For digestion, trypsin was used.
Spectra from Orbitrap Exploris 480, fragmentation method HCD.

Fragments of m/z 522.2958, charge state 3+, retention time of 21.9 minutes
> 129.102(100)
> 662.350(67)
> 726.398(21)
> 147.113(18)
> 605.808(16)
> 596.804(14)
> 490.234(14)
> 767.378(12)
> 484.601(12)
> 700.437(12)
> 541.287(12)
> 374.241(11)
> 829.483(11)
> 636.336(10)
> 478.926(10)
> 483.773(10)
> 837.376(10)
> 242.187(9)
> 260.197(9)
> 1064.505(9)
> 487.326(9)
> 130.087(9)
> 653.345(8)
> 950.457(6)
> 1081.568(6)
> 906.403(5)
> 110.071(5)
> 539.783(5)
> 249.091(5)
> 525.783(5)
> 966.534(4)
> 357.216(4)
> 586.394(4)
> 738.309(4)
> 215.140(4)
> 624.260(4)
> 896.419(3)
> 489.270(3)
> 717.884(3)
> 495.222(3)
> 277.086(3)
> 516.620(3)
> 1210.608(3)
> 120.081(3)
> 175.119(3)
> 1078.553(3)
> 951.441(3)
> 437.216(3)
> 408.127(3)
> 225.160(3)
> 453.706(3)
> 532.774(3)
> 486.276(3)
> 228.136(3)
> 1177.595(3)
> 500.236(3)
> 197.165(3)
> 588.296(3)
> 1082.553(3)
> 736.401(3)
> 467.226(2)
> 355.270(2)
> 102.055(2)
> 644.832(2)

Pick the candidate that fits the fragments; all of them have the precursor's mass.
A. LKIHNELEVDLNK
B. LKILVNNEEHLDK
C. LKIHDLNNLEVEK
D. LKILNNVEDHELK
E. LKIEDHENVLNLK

E, namely LKIEDHENVLNLK. Matches among the b and y ions: 9 for A, 7 for B, 7 for C, 9 for D and 21 for E.

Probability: 99%
Assignments: {"y1": 147.113, "y2": 260.197, "y3": 374.241, "y4": 487.326, "y5": 586.394, "y6": 700.437, "y7": 829.483, "y8": 966.534, "y8++": 483.773, "y9": 1081.568, "y9++": 541.287, "y10": 1210.608, "y10++": 605.808, "y11++": 662.350, "y12++": 726.398, "y12+++": 484.601, "b2": 242.187, "b3": 355.270, "b6": 736.401, "b9": 1078.553, "b9++": 539.783, "b11++": 653.345, "y1-H2O": 129.102, "y1-NH3": 130.087, "y3-NH3": 357.216, "y9-NH3++": 532.774, "y10-H2O++": 596.804, "y12-NH3++": 717.884, "b2-NH3": 225.160, "b11-NH3++": 644.832, "prec-NH3+++": 516.620, "int LN": 228.136, "int IEDH": 495.222, "imm(E)": 102.055, "imm(H)": 110.071}
Looks chimeric with: M(ox)EMFDNIK, 2+, precursor 522.23. Ions: b2 277.086, b3 408.127, y4 489.270, y5 636.336, y6 767.378, y7 896.419